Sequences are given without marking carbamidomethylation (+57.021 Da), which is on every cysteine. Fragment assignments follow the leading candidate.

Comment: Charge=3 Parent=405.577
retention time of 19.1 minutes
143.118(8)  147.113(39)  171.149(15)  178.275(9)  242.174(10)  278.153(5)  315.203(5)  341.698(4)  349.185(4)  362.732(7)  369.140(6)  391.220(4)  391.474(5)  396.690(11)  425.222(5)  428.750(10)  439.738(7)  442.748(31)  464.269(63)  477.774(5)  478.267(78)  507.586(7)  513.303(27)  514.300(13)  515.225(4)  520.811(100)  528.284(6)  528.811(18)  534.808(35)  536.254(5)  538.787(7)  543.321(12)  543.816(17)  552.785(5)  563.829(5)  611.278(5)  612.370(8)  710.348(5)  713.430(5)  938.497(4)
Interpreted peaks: {"147.113": "y(1) +K", "362.732": "b(7)^2", "442.748": "b(8)^2 +C", "478.267": "b(9)^2 +A", "534.808": "b(10)^2 +I", "514.300": "y(9)-NH3^2", "563.829": "y(10)-NH3^2", "938.497": "b(9)-NH3", "143.118": "a(2)"}
Possible sequences:
#1 AVRAIGRCAIK: strong
Modifications: only the fixed ones
Molecular formula: C51H95N19O13S
Calculated mass: 1213.7077 Da
Backbone bonds with an ion: 4 of 10
Order not shown by the fragments: A1-R7

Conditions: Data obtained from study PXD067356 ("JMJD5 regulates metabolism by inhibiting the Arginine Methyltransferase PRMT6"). Species in the dataset: Homo sapiens and Mus musculus. Sample conditions: genotype: JMJD5 wild type. Digestion enzyme: trypsin. Measured on Orbitrap Fusion Lumos (HCD).